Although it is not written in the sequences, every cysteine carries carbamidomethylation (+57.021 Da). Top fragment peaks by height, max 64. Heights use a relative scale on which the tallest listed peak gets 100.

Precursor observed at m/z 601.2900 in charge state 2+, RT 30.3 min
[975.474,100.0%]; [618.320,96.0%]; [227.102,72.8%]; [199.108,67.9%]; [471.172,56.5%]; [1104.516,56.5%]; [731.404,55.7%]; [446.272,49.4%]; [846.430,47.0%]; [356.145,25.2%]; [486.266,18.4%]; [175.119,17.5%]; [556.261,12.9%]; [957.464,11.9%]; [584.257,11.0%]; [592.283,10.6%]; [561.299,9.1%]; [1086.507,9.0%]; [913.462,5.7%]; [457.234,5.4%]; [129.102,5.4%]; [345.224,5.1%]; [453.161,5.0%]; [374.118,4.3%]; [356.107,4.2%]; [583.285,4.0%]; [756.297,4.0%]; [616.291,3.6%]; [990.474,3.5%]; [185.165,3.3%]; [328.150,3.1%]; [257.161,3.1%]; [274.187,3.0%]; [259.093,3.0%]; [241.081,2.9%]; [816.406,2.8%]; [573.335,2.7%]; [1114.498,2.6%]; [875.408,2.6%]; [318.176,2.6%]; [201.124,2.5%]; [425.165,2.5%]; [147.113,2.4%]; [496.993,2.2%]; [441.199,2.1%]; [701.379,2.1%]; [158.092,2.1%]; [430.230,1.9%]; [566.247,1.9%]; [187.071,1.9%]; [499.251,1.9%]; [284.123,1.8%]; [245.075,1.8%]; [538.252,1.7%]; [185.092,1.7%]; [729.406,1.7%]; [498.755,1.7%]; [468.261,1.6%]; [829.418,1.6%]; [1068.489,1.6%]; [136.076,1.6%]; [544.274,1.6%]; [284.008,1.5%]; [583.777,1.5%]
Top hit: PEEDIGDTAVR
Confidence in the match: very high, 99%
Alternative assignments: -
Mass error: +2.7 ppm; Backbone bonds with an ion: 10 of 10; Protein's organism: Homo sapiens; Precursor neutral mass: 1200.565 Da
Fragment ions: 158.09 y1-NH3; 175.12 y1; 199.11 a2; 227.10 b2; 241.08 int EE-H2O; 245.08 int ED; 257.16 y2-NH3; 259.09 int EE; 274.19 y2; 328.15 a3; 345.22 y3; 356.11 int EED-H2O; 356.15 b3; 374.12 int EED; 446.27 y4; 453.16 b4-H2O; 471.17 b4; 544.27 y5-NH3; 556.26 a5; 561.30 y5; 566.25 b5-H2O; 584.26 b5; 592.28 precursor-H2O^2; 618.32 y6; 731.40 y7; 756.30 b7; 846.43 y8; 957.46 y9-H2O; 975.47 y9; 1086.51 y10-H2O; 1104.52 y10

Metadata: Species: Homo sapiens. Note that fragmentation was by HCD.